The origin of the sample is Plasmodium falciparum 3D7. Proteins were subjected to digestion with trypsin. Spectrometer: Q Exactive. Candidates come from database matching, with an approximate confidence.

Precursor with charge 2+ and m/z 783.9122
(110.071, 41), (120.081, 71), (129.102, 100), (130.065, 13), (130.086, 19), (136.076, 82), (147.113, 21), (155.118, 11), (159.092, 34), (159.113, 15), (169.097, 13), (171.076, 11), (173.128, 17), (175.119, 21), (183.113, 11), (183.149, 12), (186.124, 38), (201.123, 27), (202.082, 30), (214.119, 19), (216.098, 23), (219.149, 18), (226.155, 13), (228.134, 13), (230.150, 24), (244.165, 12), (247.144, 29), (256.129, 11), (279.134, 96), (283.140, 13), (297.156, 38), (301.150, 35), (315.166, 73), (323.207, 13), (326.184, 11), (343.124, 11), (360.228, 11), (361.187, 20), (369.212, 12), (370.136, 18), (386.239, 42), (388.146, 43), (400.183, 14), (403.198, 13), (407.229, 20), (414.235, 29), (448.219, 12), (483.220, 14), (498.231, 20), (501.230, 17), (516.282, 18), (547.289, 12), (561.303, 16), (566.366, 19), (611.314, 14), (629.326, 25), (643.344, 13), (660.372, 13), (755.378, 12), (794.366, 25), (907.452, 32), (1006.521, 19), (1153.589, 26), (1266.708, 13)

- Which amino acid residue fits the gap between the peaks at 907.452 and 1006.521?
  Here the gap is 99.069, a match for valine (V) with its residue mass of 99.068.

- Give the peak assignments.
  y2: 279.13
y3: 407.23
y7: 794.37
y8: 907.45
y9: 1006.52
y10: 1153.59
b2: 201.12
b3: 315.17
b4: 414.24
b5: 561.30
b6: 660.37
b2-18: 183.11
b3-18: 297.16
b6-17: 643.34
a2: 173.13
a4: 386.24
SNV-18 internal: 283.14
SNV internal: 301.15
FVI internal: 360.23
NVF internal: 361.19
GDNT internal: 388.15
IGDN internal: 400.18
SNVF internal: 448.22
F immonium: 120.08
Y immonium: 136.08

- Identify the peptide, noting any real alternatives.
  LSNVFVIGDNTKPY
Confidence in the match: firm

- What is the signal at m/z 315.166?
  The peak at m/z 315.166 comes from b3, that is, the first 3 residues (LSN), charge 1+.

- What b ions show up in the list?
  b2, b3, b4, b5 and b6.

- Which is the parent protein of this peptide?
  40S ribosomal protein S4 (PF3D7_1105400, Q8IIU8), residues 222 to 235.

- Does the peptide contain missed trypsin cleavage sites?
  It has none.